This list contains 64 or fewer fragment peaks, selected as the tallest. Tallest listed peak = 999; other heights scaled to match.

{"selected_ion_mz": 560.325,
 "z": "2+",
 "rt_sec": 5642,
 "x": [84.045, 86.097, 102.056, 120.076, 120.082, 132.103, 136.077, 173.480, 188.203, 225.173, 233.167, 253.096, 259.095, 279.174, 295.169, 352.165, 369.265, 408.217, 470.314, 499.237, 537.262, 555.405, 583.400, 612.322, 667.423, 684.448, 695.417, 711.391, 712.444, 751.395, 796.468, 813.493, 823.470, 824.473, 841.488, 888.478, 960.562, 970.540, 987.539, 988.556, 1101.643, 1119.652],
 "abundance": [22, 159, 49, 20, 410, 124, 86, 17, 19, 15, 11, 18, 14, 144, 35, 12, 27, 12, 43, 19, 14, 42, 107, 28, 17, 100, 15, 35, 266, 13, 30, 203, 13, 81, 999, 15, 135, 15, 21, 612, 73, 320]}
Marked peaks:
y1	132.103
y2	279.174
y3	408.217
y4	537.262
y6	751.395
b3	369.265
b4	470.314
b5	583.400
b6	712.444
b7	841.488
b8	988.556
b6-17	695.417
b7-18	823.470
b8-18	970.540
a5	555.405
a6	684.448
a7	813.493
a8	960.562
parent	1119.652
int. EE	259.095
imm. E-18	84.045
imm. L/I	86.097
imm. E	102.056
imm. F	120.082
Rank 1: RLVTLEEFL
ID confidence: confident
Chemical formula: C52H86N12O15 | Theoretical neutral mass: 1118.6336 Da | Bond coverage: 6 of 8 | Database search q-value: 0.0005 | Order not shown by the fragments: R1-V3

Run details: Organism: Homo sapiens. Sample details: run type: fraction series; strain: SK-N-MC expressing HLA-A*02:01; material: cells; health: Ewing sarcoma; treatment: untreated; extract: HLA class I peptides (bb7.2 immunoprecipitation); fraction: 2. Measurement was carried out with no protease digestion. Instrument | Orbitrap Fusion.